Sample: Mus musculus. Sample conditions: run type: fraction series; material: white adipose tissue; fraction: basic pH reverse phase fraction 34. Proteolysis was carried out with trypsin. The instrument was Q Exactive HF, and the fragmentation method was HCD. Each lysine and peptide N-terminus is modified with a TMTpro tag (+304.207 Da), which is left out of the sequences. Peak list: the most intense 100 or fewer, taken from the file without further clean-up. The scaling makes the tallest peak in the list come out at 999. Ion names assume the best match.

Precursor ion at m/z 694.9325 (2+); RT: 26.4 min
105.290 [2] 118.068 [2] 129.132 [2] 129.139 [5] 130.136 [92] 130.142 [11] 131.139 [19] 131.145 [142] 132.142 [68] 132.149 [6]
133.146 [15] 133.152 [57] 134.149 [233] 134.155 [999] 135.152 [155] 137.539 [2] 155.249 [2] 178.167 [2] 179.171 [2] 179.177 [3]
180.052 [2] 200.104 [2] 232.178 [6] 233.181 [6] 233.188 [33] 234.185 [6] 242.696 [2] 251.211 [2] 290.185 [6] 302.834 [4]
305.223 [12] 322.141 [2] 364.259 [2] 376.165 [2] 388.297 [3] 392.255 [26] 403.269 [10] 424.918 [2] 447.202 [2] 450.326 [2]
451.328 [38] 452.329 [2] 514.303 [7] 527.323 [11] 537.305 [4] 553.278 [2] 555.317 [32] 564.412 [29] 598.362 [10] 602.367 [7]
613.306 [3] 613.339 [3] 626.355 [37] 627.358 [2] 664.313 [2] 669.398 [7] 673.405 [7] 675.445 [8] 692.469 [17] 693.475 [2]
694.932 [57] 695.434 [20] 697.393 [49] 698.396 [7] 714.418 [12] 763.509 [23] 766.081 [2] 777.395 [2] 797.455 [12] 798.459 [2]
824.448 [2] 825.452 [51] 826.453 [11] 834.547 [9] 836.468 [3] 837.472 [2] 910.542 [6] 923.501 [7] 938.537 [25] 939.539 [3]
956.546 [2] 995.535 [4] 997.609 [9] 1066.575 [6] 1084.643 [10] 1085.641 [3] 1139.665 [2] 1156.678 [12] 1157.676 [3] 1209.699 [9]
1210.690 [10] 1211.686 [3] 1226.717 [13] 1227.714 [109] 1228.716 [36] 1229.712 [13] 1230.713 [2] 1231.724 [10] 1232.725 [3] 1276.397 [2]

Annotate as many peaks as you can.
{"129.132": "reporter ion", "129.139": "reporter ion", "130.136": "reporter ion", "130.142": "reporter ion", "131.139": "reporter ion", "131.145": "reporter ion", "132.142": "reporter ion", "132.149": "reporter ion", "133.146": "reporter ion", "133.152": "reporter ion", "134.149": "reporter ion", "134.155": "reporter ion", "135.152": "reporter ion", "200.104": "internal-AQ", "364.259": "a1", "392.255": "b1", "451.328": "y1", "452.329": "y1 iso1", "527.323": "a2", "537.305": "b2-H2O", "555.317": "b2", "564.412": "y2", "598.362": "a3", "626.355": "b3", "627.358": "b3 iso1", "669.398": "a4", "675.445": "y3-NH3", "692.469": "y3", "693.475": "y3 iso1", "694.932": "p++", "695.434": "p++ iso1", "697.393": "b4", "698.396": "b4 iso1", "763.509": "y4", "797.455": "a5", "798.459": "a5 iso1", "825.452": "b5", "826.453": "b5 iso1", "834.547": "y5", "910.542": "a6", "938.537": "b6", "939.539": "b6 iso1", "997.609": "y6"}

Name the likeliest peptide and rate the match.
SYAAQLK
Assignment confidence: 90%
Close rivals: n/a

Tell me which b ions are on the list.
b1, b2, b3, b4, b5 and b6.

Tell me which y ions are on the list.
y1, y2, y3, y4, y5 and y6.